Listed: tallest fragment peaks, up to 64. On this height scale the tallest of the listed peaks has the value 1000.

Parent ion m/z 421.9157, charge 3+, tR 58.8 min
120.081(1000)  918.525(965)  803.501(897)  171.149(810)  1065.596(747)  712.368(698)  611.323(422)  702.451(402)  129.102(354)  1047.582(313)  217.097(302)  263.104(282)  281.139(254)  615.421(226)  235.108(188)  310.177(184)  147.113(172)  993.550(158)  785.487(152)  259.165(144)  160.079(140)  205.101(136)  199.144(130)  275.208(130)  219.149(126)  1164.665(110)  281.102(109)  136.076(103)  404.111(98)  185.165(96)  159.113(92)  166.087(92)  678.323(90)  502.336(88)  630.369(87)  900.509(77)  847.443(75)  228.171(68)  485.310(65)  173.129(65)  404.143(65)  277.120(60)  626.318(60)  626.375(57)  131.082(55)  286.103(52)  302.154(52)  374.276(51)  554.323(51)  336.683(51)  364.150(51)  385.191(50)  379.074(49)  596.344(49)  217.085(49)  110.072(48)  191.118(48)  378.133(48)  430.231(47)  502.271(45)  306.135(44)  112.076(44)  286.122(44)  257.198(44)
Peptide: VVFDTSLQVKK, probability 99%
Mods: none; Elemental formula: C58H98N14O17; Calculated monoisotopic mass: 1262.7234 Da; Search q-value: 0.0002; Protein match: 5'-AMP-activated protein kinase subunit gamma-1 (PRKAG1, P54619); Position in protein: 49-59; Species: Homo sapiens; Precursor neutral mass: 1262.725 Da
Ions assigned: 147.113: y1, 275.208: y2, 374.276: y3, 502.336: y4, 615.421: y5, 702.451: y6, 803.501: y7, 918.525: y8, 1065.596: y9, 1164.665: y10, 199.144: b2, 129.102: y1-H2O, 257.198: y2-H2O, 485.310: y4-NH3, 785.487: y7-H2O, 900.509: y8-H2O, 1047.582: y9-H2O, 171.149: a2, 228.171: int(VK), 235.108: int(FD-CO), 263.104: int(FD), 364.150: int(FDT), 430.231: int(TSLQ), 120.081: F immonium

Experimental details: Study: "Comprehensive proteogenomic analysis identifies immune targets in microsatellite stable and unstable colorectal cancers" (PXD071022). Taxonomy: Homo sapiens. Sample conditions: material: primary tumor tissue (colon); clinical group: gastrointestinal stromal tumor; extract: HLA class I peptides (W6/32 immunoprecipitation). The workflow contained no protease digestion step. MS used: Orbitrap Ascend.